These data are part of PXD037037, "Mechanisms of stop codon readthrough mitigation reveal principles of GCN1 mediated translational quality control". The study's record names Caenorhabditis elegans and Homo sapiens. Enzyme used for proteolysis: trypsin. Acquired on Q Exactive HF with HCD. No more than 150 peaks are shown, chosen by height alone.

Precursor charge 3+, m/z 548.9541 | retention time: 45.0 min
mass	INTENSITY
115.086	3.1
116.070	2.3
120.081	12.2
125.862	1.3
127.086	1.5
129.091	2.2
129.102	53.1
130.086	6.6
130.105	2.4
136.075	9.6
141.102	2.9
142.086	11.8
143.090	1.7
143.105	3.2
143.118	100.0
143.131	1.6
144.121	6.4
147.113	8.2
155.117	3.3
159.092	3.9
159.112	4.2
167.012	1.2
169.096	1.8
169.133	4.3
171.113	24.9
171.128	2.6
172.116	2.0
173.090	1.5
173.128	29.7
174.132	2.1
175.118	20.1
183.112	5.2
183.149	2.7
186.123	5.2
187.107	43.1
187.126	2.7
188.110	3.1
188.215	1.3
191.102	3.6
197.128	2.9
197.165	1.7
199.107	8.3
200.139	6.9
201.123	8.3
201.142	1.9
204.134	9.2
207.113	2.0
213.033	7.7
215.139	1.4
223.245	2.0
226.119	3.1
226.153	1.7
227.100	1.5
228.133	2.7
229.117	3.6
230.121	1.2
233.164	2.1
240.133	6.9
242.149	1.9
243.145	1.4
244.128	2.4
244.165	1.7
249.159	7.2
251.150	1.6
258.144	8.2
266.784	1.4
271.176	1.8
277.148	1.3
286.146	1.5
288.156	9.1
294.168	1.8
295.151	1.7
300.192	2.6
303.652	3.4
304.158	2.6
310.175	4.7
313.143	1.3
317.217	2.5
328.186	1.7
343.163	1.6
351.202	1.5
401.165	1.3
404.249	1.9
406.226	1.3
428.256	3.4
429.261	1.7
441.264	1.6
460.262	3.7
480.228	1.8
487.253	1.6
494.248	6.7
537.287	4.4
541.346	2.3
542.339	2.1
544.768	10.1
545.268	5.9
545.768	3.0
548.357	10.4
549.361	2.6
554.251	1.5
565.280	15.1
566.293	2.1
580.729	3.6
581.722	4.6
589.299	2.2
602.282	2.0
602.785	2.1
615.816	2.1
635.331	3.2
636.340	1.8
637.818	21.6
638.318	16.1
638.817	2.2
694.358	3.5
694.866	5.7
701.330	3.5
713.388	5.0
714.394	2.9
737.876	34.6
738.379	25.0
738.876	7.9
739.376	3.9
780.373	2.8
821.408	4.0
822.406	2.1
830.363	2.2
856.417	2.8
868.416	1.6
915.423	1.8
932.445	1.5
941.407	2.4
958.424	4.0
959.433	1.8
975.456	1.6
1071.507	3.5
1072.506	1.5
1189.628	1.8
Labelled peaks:
a2+: 143.118
a2+ isotope: 144.121
b2+: 171.113
b2+ isotope: 172.116
y1+: 175.118
b3-H2O+: 240.133
b3+: 258.144
y2-H2O+: 286.146
y4++: 295.151
y2+: 304.158
y3+: 460.262
y8++: 544.768
y8++ isotope: 545.268
y8++ 2nd isotope: 545.768
y4+: 589.299
y9++: 637.818
y9++ isotope: 638.318
y9++ 2nd isotope: 638.817
y10++: 694.358
y11++: 737.876
y11++ isotope: 738.379
y11++ 2nd isotope: 738.876
y11++ 3rd isotope: 739.376
y6-NH3+: 830.363
y7-NH3+: 958.424
y7-NH3+ isotope: 959.433
y7+: 975.456
y8-NH3+: 1071.507
y8-NH3+ isotope: 1072.506
Peptide: GISIK(+58.01)LQEEERER - 75%; alternatively none of these - 25%